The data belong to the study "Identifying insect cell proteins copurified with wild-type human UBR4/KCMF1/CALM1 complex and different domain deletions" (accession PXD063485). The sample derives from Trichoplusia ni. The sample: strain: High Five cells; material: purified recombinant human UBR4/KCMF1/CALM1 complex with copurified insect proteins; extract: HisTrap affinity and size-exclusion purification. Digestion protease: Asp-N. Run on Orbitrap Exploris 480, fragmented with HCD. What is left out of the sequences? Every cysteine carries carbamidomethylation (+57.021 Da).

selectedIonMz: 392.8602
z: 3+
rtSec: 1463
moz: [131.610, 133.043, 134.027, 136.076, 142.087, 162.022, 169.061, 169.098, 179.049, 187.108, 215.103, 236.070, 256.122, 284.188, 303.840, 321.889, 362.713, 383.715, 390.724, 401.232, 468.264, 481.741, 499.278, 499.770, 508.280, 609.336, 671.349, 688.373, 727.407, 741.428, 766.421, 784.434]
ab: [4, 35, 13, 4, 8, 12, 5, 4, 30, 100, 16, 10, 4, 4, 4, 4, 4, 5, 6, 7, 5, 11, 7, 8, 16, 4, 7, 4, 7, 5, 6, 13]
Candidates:
1) DVIRKEAEGC | 90%
PTMs: only the fixed ones
Chemical formula: C47H81N15O18S
Monoisotopic mass: 1175.5605 Da
Share of listed intensity explained: 58%
Cleavages seen: 4 of 9
Protein's organism: Trichoplusia ni
Ion assignments: 187.11 a2, 133.04 imm C(cam), 179.05 y1, 215.10 b2, 481.74 y8²⁺, 236.07 y2, 499.77 b9²⁺, 741.43 b6